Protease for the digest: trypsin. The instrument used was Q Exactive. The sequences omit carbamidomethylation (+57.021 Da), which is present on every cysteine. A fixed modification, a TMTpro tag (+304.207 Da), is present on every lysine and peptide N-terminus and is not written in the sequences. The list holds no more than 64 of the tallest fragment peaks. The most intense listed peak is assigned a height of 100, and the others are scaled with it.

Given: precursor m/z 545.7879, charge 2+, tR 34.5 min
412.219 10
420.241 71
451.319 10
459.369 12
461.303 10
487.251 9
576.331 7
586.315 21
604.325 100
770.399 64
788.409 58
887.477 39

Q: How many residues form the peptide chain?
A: A total of 8 residues.

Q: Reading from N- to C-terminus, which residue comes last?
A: G, glycine.

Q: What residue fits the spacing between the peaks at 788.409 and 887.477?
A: The gap is 99.068, which matches valine (V), residue mass 99.068.

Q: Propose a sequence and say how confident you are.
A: {"DPSPSVQG": "secure"}

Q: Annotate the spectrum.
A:
604.33: b3
420.24: b1
770.40: b5-H2O
788.41: b5
887.48: b6
586.32: b3-H2O
412.22: internal-PSVQ
487.25: y5
576.33: a3

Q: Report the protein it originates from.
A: Clustered mitochondria protein homolog (CLUH, O75153), residues 1302 to 1309.